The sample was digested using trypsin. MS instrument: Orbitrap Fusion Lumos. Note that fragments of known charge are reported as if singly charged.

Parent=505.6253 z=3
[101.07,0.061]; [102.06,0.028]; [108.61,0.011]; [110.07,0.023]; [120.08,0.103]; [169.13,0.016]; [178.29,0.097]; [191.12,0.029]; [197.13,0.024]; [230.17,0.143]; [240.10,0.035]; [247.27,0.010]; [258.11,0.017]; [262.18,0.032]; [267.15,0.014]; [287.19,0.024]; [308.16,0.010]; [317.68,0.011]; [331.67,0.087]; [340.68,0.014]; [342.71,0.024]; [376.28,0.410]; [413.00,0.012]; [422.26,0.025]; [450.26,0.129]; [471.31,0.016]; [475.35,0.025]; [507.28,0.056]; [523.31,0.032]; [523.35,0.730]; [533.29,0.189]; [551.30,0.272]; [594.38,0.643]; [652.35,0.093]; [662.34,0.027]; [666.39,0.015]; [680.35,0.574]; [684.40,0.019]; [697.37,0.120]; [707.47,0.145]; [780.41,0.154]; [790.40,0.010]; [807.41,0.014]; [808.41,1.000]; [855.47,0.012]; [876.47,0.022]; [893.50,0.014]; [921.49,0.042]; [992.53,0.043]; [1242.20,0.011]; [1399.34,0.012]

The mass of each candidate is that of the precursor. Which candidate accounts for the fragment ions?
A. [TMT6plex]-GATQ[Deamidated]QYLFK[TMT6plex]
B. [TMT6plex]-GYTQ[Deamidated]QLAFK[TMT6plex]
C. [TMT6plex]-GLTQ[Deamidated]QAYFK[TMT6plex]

B, sequence [TMT6plex]-GYTQ[Deamidated]QLAFK[TMT6plex]. Matched fragment ions of the b and y series: 5 for A, 12 for B and 5 for C.

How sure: 99%
Peak annotations:
mz,ion
101.07,immonium Q
120.08,immonium F
230.17,whole tag
258.11,int(Q[Deamidated]Q)
262.18,y2++
287.19,b1
376.28,y1
422.26,a2
450.26,b2
523.31,a3
523.35,y2
533.29,b3-H2O
551.30,b3
594.38,y3
652.35,a4
662.34,b4-H2O
680.35,b4
707.47,y4
780.41,a5
790.40,b5-H2O
808.41,b5
893.50,a6
921.49,b6
992.53,b7